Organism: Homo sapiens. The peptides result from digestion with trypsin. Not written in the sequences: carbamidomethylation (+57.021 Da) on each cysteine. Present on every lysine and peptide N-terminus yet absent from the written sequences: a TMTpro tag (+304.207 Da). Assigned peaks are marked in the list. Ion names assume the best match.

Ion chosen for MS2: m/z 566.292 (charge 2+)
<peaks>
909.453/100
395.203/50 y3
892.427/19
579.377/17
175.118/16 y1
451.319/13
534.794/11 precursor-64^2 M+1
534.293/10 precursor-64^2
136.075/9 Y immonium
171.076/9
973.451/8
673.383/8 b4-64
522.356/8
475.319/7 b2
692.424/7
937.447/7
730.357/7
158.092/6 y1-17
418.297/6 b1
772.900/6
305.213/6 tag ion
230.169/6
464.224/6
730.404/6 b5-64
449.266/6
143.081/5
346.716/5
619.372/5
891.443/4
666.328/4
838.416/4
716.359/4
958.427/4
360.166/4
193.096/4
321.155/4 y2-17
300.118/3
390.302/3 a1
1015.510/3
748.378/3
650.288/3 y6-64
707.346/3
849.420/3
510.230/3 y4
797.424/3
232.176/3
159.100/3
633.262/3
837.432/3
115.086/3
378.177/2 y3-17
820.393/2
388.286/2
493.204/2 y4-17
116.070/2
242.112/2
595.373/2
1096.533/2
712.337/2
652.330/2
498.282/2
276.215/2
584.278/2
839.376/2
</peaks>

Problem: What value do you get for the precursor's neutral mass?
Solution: First m/z − 1.00728, then × 2: 1130.569 Da.

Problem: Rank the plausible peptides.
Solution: LGM(+15.99)DGYR
Match probability: 0.99

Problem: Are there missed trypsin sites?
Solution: Zero.